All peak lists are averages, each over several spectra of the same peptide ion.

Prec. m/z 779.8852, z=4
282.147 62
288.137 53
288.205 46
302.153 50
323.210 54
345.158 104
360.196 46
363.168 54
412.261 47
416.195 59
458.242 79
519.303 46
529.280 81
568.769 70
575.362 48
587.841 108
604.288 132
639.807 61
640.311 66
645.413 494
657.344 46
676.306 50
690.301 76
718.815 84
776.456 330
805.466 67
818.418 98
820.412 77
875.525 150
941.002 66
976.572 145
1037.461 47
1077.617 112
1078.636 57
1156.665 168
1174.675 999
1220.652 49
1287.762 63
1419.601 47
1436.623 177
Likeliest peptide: AQMNYGGCVAAC[Carbamidomethyl]GLAGGFTLPTTVMPFILR, probability 0.90
PTMs: carbamidomethylation on C12; Chemical formula: C138H218N36O38S4; Matched intensity: 62%; Bonds covered: 8 of 29; Protein: Probable acrylyl-CoA reductase AcuI (acuI, P26646); Protein's organism: Escherichia coli
Peak labels: 1174.68 y10, 645.41 y5, 776.46 y6, 1156.67 y10-H2O, 875.53 y7, 976.57 y8, 1077.62 y9, 587.84 y10++, 345.16 int(CVAA), 1287.76 y11, 1078.64 y9 13C, 363.17 int(GGFT), 323.21 y5++, 288.21 y2

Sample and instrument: The sample comes from Escherichia coli. Acquired with HCD fragmentation.